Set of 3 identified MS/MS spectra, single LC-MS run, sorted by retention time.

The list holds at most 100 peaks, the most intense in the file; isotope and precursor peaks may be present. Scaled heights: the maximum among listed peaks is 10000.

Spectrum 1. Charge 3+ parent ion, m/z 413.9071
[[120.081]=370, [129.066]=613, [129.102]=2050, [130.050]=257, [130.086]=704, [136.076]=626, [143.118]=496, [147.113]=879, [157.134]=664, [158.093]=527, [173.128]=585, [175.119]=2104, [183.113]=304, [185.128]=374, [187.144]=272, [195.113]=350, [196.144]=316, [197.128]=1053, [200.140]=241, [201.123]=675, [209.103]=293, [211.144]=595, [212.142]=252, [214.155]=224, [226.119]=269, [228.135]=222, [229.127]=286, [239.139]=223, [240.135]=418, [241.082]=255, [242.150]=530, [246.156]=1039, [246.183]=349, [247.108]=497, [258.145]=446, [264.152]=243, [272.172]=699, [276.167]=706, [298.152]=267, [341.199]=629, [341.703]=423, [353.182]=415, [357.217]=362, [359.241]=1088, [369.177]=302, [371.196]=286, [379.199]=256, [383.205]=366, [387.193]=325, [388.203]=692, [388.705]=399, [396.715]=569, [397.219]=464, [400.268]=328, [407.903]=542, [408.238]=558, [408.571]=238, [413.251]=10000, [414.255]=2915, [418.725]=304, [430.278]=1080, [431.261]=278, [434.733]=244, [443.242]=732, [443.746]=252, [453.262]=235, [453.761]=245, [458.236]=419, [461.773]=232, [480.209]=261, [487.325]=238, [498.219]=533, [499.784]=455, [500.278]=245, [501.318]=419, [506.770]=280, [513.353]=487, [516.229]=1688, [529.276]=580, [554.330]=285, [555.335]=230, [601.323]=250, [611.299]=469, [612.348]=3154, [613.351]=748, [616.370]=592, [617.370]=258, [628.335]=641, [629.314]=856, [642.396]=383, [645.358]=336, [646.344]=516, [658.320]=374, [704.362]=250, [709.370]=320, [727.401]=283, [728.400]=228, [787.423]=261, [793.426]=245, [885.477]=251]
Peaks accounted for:
m/z 175.119: y1 +R
m/z 272.172: y2 +P
m/z 400.268: y3 +K
m/z 513.353: y4 +L
m/z 642.396: y5 +E
m/z 885.477: y7 +NE
m/z 443.242: y7^2+
m/z 499.784: y8^2+ +I
m/z 242.150: b2 +QI
m/z 158.093: y1-NH3
m/z 434.733: y7-NH3^2+
m/z 214.155: a2
m/z 407.903: precursor-H2O^3+
m/z 408.238: precursor-H2O^3+ isotope
m/z 408.571: precursor-H2O^3+ 2nd isotope
m/z 443.746: y7^2+ isotope
Ranking:
#1 QIINEELKPR (99%)
Order not shown by the fragments: Q1-I2, N4-E5

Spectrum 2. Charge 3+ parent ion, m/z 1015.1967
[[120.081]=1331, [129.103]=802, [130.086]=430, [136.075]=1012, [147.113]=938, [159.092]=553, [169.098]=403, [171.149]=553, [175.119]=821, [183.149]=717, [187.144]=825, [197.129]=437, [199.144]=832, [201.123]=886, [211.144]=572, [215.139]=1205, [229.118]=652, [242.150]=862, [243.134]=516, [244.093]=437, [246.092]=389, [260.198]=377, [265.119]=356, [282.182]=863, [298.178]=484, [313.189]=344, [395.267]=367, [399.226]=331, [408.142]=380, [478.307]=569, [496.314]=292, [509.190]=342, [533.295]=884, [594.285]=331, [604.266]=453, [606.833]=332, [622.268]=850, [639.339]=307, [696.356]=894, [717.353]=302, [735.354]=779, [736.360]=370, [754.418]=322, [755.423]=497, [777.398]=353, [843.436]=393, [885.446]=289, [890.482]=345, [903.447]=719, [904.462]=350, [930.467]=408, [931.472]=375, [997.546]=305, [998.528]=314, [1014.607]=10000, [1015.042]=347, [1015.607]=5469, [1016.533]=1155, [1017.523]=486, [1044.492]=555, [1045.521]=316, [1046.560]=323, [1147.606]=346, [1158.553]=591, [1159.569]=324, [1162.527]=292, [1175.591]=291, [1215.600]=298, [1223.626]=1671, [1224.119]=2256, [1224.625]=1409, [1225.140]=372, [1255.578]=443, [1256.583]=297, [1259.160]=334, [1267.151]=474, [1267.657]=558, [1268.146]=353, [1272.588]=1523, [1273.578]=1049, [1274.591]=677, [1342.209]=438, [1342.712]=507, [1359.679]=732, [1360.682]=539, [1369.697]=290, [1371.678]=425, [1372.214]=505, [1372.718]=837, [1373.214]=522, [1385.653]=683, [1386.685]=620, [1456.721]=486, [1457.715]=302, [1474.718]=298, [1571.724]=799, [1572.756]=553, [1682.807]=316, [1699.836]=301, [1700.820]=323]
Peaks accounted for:
m/z 147.113: y1 +K
m/z 260.198: y2 +L
m/z 533.295: y5 +GSE
m/z 696.356: y6 +Y
m/z 843.436: y7 +F
m/z 930.467: y8 +S
m/z 1044.492: y9 +N
m/z 1158.553: y10 +N
m/z 201.123: b2 +VT
m/z 129.103: y1-H2O
m/z 130.086: y1-NH3
m/z 1267.151: y23-H2O^2+
m/z 120.081: imm. F
m/z 136.075: imm. Y
m/z 931.472: y8 isotope
m/z 1267.657: y23-H2O^2+ isotope
Ranking:
#1 VTYEDLPAIITIEDAIKNNSFYGSELK (90%)
#2 VVTPLSPPTNLHLEANPDTGVLTVSWER selected as M+1 (5%)
Order not shown by the fragments: V1-T2, Y3-K17, G23-E25

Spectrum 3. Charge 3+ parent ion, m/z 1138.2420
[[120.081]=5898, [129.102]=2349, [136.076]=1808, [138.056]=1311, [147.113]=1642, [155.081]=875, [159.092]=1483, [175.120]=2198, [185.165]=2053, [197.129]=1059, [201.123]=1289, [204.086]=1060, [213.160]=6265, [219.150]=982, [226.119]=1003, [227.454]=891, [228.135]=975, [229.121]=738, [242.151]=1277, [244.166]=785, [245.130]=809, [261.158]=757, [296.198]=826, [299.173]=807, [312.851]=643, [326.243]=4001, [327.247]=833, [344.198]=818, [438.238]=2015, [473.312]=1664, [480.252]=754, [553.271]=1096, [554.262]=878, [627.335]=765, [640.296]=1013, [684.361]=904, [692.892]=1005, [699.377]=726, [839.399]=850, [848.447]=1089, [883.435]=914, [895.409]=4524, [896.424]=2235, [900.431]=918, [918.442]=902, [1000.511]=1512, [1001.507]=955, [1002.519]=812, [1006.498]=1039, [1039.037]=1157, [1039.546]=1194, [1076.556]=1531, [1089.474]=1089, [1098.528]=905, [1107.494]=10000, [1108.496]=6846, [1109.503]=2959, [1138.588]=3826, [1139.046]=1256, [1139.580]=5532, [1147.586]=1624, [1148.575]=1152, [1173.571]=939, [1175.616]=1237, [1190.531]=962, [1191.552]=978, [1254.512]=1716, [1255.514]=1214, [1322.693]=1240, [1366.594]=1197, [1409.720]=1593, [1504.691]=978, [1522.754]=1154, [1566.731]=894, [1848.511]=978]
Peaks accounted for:
m/z 147.113: y1 +K
m/z 438.238: y4 +SGF
m/z 553.271: y5 +D
m/z 640.296: y6 +S
m/z 895.409: y9 +GPT
m/z 1107.494: y11 +PD
m/z 554.262: y11^2+
m/z 1254.512: y12 +M[Oxidation]
m/z 1566.731: y15 +ALQ
m/z 213.160: b2 +VL
m/z 326.243: b3 +I
m/z 473.312: b4 +F
m/z 129.102: y1-H2O
m/z 1089.474: y11-H2O
m/z 1190.531: y12-CH4SO
m/z 185.165: a2
m/z 155.081: internal GP
m/z 197.129: internal PV
m/z 228.135: internal VQ
m/z 242.151: internal LQ
m/z 245.130: internal FP
m/z 261.158: internal IF
m/z 296.198: internal PVV
m/z 299.173: internal VQA
m/z 344.198: internal FPV
m/z 120.081: imm. F
m/z 327.247: b3 isotope
m/z 1108.496: y11 isotope
m/z 1109.503: y11 2nd isotope
m/z 1255.514: y12 isotope
Ranking:
#1 VLIFPVVQQFTEAFVQALQM[Oxidation]PDGPTSDSGFK (90%)
Order not shown by the fragments: V1-L2, P5-Q16, A17-Q19, P21-D22, G23-T25, S28-F30

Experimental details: The sample: strain: H9c2. Protease used: trypsin. The fragments were produced by HCD.